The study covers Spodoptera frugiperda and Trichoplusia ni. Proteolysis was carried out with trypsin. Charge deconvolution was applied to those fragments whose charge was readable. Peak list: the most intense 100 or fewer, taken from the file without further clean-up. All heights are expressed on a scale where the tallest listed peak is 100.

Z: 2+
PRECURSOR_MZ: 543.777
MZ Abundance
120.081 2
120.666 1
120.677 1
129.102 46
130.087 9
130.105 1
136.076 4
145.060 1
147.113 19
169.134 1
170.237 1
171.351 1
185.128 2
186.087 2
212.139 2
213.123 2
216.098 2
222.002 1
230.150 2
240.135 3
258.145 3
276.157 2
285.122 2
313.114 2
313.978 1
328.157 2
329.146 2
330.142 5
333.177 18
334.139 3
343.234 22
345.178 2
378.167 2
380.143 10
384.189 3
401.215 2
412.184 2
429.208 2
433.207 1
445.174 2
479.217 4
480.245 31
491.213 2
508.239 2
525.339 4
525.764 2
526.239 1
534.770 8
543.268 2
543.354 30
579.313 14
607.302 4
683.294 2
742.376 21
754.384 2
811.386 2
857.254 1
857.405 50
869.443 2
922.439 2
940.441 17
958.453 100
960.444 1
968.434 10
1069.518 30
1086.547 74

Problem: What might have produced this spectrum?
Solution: KTDYVFGEK
Estimated probability: 99%

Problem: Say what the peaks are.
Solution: 147.11 y1+, 276.16 y2+, 333.18 y3+, 480.25 y4+, 579.31 y5+, 742.38 y6+, 857.41 y7+, 429.21 y7++, 958.45 y8+, 230.15 b2+, 345.18 b3+, 508.24 b4+, 607.30 b5+, 754.38 b6+, 940.44 b8+, 129.10 y1-H2O+, 130.09 y1-NH3+, 258.15 y2-H2O+, 212.14 b2-H2O+, 213.12 b2-NH3+, 491.21 b4-NH3+, 922.44 b8-H2O+, 534.77 precursor-H2O++, 1086.55 precursor+, 334.14 int. FGE, 378.17 int. DYV, 380.14 int. TDY, 433.21 int. VFGE, 479.22 int. TDYV, 120.08 Imm-F, 136.08 Imm-Y, 130.11 y1-H2O+ M+1

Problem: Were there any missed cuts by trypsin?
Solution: Yes: after K1 (1 in all).